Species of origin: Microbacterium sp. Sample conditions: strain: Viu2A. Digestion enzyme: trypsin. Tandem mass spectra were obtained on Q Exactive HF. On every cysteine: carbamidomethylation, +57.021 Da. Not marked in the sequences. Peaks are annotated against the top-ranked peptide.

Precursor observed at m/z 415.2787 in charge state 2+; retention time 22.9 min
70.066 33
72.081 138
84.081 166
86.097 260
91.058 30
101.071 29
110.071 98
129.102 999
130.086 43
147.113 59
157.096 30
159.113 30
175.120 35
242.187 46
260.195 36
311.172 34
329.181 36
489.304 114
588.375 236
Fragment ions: 72.08 immonium V, 84.08 immonium K-NH3, 86.10 immonium L/I, 101.07 immonium Q, 129.10 y1-H2O, 130.09 y1-NH3, 147.11 y1, 242.19 b2, 260.20 y2, 311.17 internal-VTQ-H2O, 329.18 internal-VTQ, 489.30 y4, 588.38 y5
Sequences that fit:
1) LKVTQIK	very likely, 85%
2) other	long shot, 15%
Formula: C38H72N10O10; Mass error: -0.5 ppm; Backbone bonds with an ion: 4 of 6; Order taken from the database: L1-K2, T4-Q5